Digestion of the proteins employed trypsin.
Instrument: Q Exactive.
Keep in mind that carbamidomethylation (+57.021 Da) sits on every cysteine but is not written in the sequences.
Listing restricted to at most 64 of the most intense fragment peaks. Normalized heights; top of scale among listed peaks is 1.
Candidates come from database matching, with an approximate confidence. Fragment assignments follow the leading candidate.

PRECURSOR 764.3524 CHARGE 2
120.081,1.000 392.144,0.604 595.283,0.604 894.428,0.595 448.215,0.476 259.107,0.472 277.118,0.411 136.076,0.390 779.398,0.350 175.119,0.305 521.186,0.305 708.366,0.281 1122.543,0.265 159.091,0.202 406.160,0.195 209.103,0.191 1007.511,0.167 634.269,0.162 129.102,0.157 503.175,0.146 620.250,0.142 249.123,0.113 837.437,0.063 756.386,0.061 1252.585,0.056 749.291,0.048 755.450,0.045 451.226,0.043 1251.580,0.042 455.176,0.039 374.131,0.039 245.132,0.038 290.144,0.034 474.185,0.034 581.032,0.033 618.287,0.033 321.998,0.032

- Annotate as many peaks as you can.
  y1 +R (175.119); y2 +D (290.144); y4 +GT (448.215); y5 +F (595.283); y6 +L (708.366); y7 +A (779.398); y8 +D (894.428); y9 +L (1007.511); y10 +D (1122.543); y11 +E (1251.580); b2 +[Acetyl]-SF (277.118); b3 +E (406.160); b4 +D (521.186); b5 +L (634.269); b6 +D (749.291); b2-H2O (259.107); b4-H2O (503.175); a2 (249.123); int(FED-H2O) (374.131); int(FED) (392.144); imm. F (120.081); y11 iso1 (1252.585)

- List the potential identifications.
  - [Acetyl]-SFEDLDALFGTDR [99%]